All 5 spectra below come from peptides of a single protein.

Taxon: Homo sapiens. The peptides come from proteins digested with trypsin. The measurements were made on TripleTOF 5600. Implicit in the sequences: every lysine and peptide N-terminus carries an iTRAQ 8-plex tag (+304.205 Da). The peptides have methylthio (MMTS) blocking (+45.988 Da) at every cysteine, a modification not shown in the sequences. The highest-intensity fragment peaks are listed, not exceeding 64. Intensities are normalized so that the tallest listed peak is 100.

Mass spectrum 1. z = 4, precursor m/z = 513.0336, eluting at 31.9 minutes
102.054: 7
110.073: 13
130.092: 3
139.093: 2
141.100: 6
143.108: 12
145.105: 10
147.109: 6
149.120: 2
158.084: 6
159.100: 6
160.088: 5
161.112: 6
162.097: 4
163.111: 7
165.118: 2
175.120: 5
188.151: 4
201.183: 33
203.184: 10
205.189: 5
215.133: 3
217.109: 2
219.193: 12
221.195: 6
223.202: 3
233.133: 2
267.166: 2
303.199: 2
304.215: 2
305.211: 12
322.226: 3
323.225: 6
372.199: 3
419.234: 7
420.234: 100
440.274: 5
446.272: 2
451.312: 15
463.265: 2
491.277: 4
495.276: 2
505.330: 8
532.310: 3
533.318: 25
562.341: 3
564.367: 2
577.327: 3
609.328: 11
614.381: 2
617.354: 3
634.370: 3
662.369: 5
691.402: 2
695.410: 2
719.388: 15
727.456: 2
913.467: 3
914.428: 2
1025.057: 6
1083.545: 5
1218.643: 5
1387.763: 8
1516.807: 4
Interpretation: DLEGLSQRHEEK 0.99
Interpreted peaks:
451.312 → y1
609.328 → y7²⁺
1387.763 → y9
463.265 → y9³⁺
1516.807 → y10
420.234 → b1
533.318 → b2
662.369 → b3
719.388 → b4
562.341 → y2-H2O
691.402 → y3-H2O
505.330 → a2
634.370 → a3
1025.057 → precursor²⁺
372.199 → SQR internal
102.054 → immonium E
110.073 → immonium H
305.211 → tag ion

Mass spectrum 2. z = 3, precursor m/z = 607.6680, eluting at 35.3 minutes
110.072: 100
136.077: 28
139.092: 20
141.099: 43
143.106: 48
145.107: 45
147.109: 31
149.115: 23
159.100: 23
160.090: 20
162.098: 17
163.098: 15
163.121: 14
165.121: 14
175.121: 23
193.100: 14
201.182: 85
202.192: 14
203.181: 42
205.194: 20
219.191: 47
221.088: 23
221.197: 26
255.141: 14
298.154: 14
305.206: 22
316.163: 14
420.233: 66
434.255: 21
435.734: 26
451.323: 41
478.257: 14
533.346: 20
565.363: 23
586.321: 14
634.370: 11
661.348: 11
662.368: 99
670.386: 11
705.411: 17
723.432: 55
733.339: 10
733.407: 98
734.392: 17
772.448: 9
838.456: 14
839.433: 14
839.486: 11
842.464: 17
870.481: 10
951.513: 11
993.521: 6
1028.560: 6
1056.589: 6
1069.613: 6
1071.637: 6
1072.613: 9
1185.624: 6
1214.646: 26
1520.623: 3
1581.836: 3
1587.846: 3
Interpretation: DLEAHIDSANK 0.99
Interpreted peaks:
451.323 → y1
565.363 → y2
723.432 → y4
838.456 → y5
420.233 → b1
662.368 → b3
733.407 → b4
435.734 → b5²⁺
1185.624 → b8
705.411 → y4-H2O
634.370 → a3
110.072 → immonium H

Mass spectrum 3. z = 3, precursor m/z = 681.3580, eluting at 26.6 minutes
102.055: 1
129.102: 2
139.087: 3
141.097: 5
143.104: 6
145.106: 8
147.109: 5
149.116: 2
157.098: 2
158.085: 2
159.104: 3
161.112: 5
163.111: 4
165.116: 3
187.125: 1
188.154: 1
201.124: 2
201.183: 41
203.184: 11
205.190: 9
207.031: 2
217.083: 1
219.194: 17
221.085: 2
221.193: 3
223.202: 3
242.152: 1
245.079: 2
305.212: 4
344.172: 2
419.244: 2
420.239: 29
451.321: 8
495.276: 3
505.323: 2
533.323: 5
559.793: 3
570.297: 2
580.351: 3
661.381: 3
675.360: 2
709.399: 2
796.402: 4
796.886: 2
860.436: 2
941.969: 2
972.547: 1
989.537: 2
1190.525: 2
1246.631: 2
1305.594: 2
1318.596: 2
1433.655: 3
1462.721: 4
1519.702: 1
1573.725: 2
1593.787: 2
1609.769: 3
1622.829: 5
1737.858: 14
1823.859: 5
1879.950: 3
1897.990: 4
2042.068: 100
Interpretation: DLQGRDEQSEEK 0.99
Interpreted peaks:
451.321 → y1
580.351 → y2
709.399 → y3
1622.829 → y11
420.239 → b1
533.323 → b2
661.381 → b3
989.537 → b6
495.276 → b6²⁺
559.793 → b7²⁺
1246.631 → b8
1462.721 → b10
1573.725 → b11-H2O
505.323 → a2
675.360 → precursor-H2O³⁺
2042.068 → precursor
102.055 → immonium E
305.212 → tag ion

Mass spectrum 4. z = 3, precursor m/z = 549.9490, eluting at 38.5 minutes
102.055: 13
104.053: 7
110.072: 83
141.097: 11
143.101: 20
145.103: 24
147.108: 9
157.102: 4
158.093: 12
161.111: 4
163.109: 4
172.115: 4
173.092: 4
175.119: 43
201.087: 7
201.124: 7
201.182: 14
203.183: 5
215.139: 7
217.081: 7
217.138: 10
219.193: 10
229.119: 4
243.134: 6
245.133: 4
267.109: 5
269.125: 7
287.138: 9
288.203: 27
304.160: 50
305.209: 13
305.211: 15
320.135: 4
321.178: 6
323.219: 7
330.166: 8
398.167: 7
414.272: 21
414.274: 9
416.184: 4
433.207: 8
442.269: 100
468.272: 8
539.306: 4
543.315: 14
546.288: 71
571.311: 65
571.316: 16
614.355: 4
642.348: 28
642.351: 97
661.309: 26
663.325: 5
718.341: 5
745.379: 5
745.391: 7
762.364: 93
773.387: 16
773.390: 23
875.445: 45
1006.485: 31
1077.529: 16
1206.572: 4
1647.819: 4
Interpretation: HEAMITDLEER 0.99
Interpreted peaks:
175.119 → y1
304.160 → y2
433.207 → y3
546.288 → y4
661.309 → y5
762.364 → y6
875.445 → y7
1006.485 → y8
1077.529 → y9
1206.572 → y10
442.269 → b1
571.316 → b2
642.351 → b3
773.390 → b4
158.093 → y1-NH3
287.138 → y2-NH3
416.184 → y3-NH3
414.274 → a1
543.315 → a2
614.355 → a3
173.092 → EA-CO internal
201.087 → EA internal
201.124 → DL-CO internal
215.139 → IT internal
217.081 → TD internal
217.138 → MI-CO internal
229.119 → DL internal
243.134 → LE internal
245.133 → MI internal
330.166 → ITD internal
102.055 → immonium E
104.053 → immonium M
110.072 → immonium H
305.211 → tag ion

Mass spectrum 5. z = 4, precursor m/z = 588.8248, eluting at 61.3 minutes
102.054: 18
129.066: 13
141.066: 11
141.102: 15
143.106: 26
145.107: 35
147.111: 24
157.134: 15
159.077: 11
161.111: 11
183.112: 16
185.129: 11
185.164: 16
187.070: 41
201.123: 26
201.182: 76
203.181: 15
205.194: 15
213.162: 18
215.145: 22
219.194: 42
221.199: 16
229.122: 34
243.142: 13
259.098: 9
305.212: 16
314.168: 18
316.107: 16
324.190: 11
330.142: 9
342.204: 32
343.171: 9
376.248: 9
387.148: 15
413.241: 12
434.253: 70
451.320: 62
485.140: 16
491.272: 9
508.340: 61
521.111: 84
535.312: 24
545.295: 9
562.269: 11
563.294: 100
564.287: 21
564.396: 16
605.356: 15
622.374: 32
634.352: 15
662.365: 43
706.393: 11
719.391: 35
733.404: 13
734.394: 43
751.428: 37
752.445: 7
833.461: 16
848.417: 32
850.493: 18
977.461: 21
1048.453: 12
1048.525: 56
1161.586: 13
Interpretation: EEVGEEAIVELVENGK 0.99
Interpreted peaks:
451.320 → y1
508.340 → y2
622.374 → y3
751.428 → y4
850.493 → y5
434.253 → b1
563.294 → b2
662.365 → b3
719.391 → b4
848.417 → b5
977.461 → b6
1048.525 → b7
1161.586 → b8
605.356 → y3-NH3
733.404 → y4-H2O
734.394 → y4-NH3
833.461 → y5-NH3
545.295 → b2-H2O
535.312 → a2
157.134 → AI-CO internal
159.077 → GE-CO internal
185.129 → AI internal
187.070 → GE internal
314.168 → EAI internal
324.190 → IVE-H2O internal
342.204 → IVE internal
387.148 → GEEA internal
413.241 → EAIV internal
102.054 → immonium E
305.212 → tag ion

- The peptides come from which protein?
  Myosin-9 (MYH9, P35579).